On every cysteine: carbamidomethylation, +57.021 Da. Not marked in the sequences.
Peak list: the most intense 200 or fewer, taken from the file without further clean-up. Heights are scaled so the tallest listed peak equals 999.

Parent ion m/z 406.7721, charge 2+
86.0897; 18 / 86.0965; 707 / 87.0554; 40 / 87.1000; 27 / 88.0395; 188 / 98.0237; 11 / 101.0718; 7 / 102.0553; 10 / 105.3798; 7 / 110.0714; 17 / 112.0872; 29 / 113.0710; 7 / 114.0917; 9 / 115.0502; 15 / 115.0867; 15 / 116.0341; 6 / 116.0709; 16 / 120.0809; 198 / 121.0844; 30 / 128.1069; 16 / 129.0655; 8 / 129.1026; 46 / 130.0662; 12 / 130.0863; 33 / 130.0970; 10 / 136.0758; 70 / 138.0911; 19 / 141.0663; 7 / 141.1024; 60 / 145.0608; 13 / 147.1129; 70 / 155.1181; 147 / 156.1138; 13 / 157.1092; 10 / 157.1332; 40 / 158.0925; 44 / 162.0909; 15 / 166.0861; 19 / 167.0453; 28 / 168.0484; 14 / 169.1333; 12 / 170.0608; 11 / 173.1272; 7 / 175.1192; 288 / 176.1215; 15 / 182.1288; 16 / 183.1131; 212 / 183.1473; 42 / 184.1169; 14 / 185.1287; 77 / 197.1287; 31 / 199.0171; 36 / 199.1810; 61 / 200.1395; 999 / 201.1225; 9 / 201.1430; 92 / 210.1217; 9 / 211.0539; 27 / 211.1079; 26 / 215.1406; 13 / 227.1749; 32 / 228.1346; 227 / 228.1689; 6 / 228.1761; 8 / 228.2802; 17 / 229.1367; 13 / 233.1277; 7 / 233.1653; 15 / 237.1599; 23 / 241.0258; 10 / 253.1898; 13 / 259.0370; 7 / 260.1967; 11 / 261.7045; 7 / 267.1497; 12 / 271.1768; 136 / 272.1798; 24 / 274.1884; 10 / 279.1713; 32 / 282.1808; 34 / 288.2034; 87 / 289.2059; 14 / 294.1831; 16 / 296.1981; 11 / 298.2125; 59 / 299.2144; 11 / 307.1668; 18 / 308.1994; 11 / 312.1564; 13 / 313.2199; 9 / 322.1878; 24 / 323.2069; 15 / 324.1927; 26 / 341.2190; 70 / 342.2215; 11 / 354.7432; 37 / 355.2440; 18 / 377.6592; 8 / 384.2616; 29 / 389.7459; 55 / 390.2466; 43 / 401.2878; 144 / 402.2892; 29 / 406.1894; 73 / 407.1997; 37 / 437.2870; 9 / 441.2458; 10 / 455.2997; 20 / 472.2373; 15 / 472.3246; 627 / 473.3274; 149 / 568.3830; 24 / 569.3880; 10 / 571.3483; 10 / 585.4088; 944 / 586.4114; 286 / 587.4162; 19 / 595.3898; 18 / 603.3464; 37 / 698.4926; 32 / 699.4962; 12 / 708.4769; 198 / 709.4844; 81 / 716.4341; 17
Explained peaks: y1 = 175.1192; y2 = 288.2034; y3 = 401.2878; y4 = 472.3246; y5 = 585.4088; y6 = 698.4926; b2 = 228.1346; b3 = 341.2190; y1-H2O = 157.1092; y1-NH3 = 158.0925; y2-NH3 = 271.1768; y3-NH3 = 384.2616; y4-NH3 = 455.2997; y5-NH3 = 568.3830; b2-H2O = 210.1217; b2-NH3 = 211.1079; b3-H2O = 323.2069; b3-NH3 = 324.1927; a1 = 87.0554; a2 = 200.1395; a3 = 313.2199; int(LA-CO) = 157.1332; int(LA) = 185.1287; int(LL-CO) = 199.1810; int(LL) = 227.1749; int(LLA) = 298.2125; Imm-L/I = 86.0965; Imm-R-NH3 = 112.0872; Imm-L/I+i = 87.1000; y1+i = 176.1215; a2+i = 201.1430; int(LL)+i = 228.1761; y2-NH3+i = 272.1798; y2+i = 289.2059; int(LLA)+i = 299.2144; b3+i = 342.2215; y3+i = 402.2892; y4+i = 473.3274; y5-NH3+i = 569.3880; y5+i = 586.4114; y5+2i = 587.4162; y6+i = 699.4962
Sequence: NLLAILR (confidence 99%)
PTMs: none
Calculated monoisotopic mass: 811.5280 Da
Precursor error: +2.1 ppm
Intensity explained: 68%
Bond coverage: 6 of 6
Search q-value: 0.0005
Protein: DNA replication licensing factor MCM7 (MCM7, Q60GE6)
Residues: 605-611
Organism: Bombyx mori
Precursor neutral mass: 811.530 Da
Residues whose order the peaks leave open: none

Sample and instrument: Species of origin: Bombyx mori. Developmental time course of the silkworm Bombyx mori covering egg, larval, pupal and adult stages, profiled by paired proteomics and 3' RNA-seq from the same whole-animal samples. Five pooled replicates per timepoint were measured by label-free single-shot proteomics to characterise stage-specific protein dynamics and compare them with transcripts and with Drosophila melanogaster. Recorded for this sample: material: whole animal; time: egg, freshly laid (white); stage: egg. The peptides come from proteins digested with trypsin. Spectra from Orbitrap Exploris 480, fragmentation method HCD.